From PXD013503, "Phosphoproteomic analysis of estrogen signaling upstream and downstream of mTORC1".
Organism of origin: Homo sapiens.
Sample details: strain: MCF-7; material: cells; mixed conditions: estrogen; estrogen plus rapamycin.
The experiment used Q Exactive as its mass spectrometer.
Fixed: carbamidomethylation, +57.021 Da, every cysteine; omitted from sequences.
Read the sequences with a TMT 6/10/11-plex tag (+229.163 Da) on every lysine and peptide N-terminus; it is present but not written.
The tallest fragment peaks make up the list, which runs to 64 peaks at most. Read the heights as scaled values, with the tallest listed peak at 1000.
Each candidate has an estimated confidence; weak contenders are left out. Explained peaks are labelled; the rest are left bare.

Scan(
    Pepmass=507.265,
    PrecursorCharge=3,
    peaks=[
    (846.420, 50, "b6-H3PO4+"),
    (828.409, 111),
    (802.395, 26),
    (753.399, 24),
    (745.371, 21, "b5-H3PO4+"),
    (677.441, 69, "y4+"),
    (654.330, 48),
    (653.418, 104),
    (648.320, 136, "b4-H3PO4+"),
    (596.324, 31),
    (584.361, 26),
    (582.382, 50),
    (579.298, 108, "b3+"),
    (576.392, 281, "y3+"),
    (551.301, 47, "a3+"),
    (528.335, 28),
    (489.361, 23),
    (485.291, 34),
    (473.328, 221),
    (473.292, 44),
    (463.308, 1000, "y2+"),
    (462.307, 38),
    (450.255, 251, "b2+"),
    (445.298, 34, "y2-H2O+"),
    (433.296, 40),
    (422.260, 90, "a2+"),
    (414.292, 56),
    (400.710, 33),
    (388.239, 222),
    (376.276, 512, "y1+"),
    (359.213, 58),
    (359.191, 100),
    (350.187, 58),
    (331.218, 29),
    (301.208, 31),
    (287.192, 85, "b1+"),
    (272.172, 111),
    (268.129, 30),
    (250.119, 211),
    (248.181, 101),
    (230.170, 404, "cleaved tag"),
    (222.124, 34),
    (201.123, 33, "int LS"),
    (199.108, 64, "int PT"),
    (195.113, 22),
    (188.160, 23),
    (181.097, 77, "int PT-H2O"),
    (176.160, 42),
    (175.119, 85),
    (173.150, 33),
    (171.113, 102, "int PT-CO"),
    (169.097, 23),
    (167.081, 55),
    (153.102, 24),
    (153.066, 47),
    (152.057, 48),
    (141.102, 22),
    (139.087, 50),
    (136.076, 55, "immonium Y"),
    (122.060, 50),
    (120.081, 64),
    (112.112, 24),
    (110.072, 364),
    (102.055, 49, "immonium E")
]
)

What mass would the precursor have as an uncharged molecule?
The value is 1518.773 Da, the product of (m/z − 1.00728) and 3.

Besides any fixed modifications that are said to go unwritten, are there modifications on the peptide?
Yes - phosphorylation on S4.

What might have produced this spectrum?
{"GYES(+79.97)PTLSK": "confident"}

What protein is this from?
Very large A-kinase anchor protein (CRYBG3, Q68DQ2), residues 1931 to 1939.

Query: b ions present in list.
b1, b2 and b3.